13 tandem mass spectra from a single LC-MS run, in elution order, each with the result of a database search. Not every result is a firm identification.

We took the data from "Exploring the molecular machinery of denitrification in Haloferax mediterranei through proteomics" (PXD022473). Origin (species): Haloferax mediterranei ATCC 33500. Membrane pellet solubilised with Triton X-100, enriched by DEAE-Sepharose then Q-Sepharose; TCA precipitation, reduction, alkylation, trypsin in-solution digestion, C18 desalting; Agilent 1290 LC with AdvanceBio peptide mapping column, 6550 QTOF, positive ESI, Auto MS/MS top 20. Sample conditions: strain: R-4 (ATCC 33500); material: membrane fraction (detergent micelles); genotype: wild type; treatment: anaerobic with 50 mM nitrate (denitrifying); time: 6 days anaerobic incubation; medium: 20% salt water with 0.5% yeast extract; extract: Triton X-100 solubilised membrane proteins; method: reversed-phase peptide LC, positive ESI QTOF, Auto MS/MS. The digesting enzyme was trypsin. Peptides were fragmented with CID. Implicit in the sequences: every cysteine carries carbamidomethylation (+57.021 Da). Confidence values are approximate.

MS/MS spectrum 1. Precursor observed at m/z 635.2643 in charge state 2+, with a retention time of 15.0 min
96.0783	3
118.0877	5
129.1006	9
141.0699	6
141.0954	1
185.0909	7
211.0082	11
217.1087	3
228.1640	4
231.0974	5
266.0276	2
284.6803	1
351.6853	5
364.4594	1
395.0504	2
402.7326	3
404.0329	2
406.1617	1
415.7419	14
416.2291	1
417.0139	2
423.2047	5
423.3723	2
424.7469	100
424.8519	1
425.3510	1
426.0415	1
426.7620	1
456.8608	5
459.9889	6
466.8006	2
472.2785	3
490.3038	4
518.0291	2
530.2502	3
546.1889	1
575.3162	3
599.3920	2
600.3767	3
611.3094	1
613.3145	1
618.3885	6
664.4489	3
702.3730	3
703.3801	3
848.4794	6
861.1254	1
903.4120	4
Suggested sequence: unassigned
Precursor neutral mass: 1268.514 Da

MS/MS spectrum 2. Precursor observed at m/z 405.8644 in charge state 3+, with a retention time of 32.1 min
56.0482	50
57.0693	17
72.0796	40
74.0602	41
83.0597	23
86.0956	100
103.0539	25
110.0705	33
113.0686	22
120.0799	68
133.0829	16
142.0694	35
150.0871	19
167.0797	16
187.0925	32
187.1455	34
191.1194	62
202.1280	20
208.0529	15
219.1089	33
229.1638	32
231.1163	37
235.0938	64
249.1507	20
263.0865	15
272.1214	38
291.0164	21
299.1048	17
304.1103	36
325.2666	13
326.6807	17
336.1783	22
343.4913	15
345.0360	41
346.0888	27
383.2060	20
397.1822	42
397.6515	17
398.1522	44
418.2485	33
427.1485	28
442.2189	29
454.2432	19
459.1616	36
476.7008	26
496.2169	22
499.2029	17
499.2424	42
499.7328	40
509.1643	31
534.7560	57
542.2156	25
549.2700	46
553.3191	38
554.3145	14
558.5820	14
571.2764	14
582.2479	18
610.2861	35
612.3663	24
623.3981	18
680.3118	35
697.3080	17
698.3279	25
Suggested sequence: FADDDVVAHAR
Chance of being right: 0.50
Precursor neutral mass: 1214.571 Da
Fragment annotation: imm(F) (120.0799), a2 (191.1194), y10^2 (534.7560), y9^2 (499.2424), imm(V) (72.0796), y5 (553.3191), b2 (219.1089), imm(H) (110.0705), DDD internal (346.0888), y4 (454.2432)

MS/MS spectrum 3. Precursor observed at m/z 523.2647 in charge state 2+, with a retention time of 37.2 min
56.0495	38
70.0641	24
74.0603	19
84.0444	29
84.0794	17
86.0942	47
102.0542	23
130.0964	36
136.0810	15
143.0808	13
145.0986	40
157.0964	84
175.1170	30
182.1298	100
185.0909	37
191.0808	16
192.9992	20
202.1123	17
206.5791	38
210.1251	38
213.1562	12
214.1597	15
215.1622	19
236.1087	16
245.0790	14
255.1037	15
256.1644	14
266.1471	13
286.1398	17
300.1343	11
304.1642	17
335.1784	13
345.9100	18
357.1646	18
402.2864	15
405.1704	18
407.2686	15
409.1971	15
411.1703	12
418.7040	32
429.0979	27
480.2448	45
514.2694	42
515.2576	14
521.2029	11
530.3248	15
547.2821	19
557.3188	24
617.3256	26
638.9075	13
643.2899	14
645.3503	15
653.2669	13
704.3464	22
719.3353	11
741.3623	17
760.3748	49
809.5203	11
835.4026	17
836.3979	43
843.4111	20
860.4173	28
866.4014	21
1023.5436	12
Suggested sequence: SPTDDELLR
Chance of being right: 0.70
Precursor neutral mass: 1044.515 Da
Fragment annotation: a2 (157.0964), y6 (760.3748), imm(L/I) (86.0942), b2 (185.0909), y1 (175.1170), imm(E-H2O) (84.0444), imm(P) (70.0641), imm(E) (102.0542), y7-H2O (843.4111), imm(T) (74.0603), b3 (286.1398), y5 (645.3503), y4 (530.3248)

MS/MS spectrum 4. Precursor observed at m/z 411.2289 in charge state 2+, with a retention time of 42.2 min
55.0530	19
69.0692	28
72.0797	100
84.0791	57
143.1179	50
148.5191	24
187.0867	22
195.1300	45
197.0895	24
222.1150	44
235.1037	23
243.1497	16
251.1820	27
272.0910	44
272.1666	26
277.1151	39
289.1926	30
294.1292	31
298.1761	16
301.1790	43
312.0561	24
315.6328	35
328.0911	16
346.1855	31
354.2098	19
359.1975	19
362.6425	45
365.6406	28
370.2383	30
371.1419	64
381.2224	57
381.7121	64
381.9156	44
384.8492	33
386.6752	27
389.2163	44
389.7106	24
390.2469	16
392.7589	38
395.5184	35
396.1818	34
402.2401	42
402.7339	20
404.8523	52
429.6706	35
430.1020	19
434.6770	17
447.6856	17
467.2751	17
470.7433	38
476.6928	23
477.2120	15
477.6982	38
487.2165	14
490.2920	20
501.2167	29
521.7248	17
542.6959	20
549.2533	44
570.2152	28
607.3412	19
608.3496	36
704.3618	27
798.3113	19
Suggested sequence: unassigned
Precursor neutral mass: 820.443 Da

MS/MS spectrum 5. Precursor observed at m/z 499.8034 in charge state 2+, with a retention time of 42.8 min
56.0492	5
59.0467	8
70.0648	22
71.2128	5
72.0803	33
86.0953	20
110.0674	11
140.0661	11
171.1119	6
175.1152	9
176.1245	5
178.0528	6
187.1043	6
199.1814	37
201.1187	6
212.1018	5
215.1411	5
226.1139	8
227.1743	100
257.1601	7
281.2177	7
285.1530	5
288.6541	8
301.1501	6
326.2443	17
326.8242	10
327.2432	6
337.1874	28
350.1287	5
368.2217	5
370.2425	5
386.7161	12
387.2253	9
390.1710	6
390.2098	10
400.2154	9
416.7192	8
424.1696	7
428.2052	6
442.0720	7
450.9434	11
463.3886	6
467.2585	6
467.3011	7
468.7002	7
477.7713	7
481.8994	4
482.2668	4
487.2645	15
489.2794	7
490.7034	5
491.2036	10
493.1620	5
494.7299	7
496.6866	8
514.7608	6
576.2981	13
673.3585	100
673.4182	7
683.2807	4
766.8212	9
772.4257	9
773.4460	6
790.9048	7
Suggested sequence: ILVPSGSVAR
Chance of being right: 0.55
Precursor neutral mass: 997.592 Da
Fragment annotation: y7 (673.3585), b2 (227.1743), a2 (199.1814), imm(V) (72.0803), y7^2 (337.1874), imm(P) (70.0648), imm(L/I) (86.0953), b3 (326.2443), y6 (576.2981), y8^2 (386.7161), y1 (175.1152), y8 (772.4257), y6^2 (288.6541), y5 (489.2794), VA internal (171.1119)

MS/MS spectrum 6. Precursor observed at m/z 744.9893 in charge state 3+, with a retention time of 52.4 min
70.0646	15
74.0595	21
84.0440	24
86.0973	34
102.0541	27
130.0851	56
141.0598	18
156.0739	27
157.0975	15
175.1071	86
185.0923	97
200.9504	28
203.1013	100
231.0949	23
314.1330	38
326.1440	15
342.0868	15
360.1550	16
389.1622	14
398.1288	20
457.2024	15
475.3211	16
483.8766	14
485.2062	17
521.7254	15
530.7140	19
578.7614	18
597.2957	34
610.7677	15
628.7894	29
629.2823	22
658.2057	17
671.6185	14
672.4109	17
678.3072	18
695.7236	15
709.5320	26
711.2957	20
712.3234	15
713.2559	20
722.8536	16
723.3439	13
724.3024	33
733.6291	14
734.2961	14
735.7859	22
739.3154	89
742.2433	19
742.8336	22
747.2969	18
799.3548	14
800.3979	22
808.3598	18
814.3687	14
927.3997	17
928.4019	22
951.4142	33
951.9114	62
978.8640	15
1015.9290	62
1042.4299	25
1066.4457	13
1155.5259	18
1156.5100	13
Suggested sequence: no reliable match
Precursor neutral mass: 2231.946 Da

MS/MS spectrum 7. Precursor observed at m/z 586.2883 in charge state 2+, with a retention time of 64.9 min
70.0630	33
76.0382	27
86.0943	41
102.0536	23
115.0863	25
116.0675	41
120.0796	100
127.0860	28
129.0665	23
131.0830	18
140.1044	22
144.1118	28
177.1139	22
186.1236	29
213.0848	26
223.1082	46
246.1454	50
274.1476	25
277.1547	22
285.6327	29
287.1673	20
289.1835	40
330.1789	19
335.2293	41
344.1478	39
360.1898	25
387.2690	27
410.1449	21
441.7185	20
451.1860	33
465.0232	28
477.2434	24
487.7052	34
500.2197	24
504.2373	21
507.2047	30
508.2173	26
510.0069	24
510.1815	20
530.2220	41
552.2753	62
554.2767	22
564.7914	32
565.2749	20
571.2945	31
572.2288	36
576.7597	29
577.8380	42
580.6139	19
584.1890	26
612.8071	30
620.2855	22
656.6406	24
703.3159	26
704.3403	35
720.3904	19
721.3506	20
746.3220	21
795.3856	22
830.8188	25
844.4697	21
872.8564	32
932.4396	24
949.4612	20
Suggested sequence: not identified
Precursor neutral mass: 1170.562 Da

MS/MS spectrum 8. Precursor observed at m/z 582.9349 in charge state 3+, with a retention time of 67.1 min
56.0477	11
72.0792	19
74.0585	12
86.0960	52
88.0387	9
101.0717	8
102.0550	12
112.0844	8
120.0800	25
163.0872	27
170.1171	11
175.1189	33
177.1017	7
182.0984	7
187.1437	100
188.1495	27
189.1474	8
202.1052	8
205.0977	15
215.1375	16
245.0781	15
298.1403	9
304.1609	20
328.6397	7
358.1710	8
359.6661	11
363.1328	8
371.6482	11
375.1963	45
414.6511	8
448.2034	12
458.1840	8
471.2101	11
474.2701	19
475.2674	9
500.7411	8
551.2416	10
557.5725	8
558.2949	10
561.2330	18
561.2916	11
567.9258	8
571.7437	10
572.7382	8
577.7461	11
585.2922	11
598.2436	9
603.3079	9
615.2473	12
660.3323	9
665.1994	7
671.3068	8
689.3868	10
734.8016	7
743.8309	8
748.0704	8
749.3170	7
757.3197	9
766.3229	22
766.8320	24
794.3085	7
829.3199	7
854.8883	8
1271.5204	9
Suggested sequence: unidentified
Precursor neutral mass: 1745.783 Da

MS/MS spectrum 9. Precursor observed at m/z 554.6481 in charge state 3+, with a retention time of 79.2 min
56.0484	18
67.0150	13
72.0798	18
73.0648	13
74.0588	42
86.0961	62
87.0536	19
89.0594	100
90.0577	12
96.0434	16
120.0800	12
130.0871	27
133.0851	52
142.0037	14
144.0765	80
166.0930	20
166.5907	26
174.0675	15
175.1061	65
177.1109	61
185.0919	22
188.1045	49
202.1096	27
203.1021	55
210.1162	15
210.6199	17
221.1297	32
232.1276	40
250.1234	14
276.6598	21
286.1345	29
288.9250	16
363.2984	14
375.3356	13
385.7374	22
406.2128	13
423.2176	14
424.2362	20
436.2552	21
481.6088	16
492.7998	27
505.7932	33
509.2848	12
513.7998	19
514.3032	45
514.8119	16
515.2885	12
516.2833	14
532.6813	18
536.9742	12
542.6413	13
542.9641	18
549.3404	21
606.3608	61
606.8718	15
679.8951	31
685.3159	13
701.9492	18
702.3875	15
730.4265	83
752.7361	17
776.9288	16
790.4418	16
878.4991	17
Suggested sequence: TTTFNLLTGALRPTR
Chance of being right: 0.98
Theoretical neutral mass: 1660.9261 Da | Precursor error: -2.2 ppm | Source protein: Probable branched-chain amino acid transport ATP-binding protein LivG (livG-10, I3RB79) | Position in protein: 45-59 | Precursor neutral mass: 1660.922 Da
Fragment annotation: y13^2 (730.4265), a2 (175.1061), imm(L/I) (86.0961), y11^2 (606.3608), b2 (203.1021), a1 (74.0588), y12^2 (679.8951), b3-H2O (286.1345), y9^2 (492.7998), b2-H2O (185.0919), y7^2 (385.7374), y8^2 (436.2552), y10^2 (549.3404), imm(N) (87.0536), imm(F) (120.0800)

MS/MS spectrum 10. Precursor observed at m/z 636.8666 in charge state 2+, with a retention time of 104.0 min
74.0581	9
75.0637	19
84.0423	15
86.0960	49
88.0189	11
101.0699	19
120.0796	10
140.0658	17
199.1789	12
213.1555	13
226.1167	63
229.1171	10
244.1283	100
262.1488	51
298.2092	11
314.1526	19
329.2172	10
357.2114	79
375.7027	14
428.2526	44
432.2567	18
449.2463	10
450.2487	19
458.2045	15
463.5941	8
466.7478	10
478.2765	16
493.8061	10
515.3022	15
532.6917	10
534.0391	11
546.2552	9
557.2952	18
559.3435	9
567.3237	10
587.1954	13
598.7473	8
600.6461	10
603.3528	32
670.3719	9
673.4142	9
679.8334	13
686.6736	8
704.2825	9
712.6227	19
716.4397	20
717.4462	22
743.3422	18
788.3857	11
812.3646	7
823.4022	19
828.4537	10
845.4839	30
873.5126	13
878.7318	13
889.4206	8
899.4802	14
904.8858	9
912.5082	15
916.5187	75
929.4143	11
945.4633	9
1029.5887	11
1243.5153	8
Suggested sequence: no confident match
Precursor neutral mass: 1271.719 Da

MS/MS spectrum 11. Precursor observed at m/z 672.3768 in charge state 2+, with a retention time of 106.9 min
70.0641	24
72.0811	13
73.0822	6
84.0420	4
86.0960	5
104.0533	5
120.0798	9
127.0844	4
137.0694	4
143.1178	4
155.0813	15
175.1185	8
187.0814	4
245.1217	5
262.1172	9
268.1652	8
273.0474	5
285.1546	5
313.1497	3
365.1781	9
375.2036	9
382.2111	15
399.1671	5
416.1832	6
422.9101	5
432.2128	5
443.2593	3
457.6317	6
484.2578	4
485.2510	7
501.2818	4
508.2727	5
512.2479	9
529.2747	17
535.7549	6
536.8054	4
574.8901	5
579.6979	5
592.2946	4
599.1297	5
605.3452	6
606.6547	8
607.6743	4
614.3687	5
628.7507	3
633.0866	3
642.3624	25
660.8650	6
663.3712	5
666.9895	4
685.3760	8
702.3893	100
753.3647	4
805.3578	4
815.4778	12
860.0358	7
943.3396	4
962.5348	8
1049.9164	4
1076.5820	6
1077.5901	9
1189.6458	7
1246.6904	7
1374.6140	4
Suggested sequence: not identified
Precursor neutral mass: 1342.739 Da

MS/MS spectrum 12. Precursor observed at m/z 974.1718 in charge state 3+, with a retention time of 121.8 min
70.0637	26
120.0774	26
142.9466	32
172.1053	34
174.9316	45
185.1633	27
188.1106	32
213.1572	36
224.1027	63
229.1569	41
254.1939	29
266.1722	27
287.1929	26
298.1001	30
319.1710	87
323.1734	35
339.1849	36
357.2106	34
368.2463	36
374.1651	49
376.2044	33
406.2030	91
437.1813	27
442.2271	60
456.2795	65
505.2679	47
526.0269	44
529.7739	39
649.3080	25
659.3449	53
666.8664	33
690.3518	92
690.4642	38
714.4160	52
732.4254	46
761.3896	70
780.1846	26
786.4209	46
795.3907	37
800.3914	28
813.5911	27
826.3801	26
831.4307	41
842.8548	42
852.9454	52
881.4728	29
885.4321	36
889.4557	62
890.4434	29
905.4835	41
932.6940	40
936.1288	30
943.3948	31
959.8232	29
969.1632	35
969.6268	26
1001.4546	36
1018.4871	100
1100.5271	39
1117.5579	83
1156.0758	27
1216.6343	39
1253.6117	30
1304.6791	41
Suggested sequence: none found
Precursor neutral mass: 2919.494 Da

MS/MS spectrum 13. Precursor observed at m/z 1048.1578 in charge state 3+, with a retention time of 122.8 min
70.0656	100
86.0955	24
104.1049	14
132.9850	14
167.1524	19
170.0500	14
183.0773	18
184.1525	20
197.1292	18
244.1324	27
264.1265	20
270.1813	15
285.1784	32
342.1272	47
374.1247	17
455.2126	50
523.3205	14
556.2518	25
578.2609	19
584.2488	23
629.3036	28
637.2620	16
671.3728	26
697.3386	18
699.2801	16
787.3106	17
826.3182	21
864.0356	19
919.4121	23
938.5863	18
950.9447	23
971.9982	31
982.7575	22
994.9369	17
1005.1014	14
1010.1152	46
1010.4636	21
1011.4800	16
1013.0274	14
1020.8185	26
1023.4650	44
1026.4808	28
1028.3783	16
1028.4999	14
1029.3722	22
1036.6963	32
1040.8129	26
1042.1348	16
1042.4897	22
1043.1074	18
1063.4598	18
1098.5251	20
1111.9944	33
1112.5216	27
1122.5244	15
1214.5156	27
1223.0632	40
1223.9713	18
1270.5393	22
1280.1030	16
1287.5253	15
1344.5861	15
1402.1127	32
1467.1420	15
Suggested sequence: unassigned
Precursor neutral mass: 3141.452 Da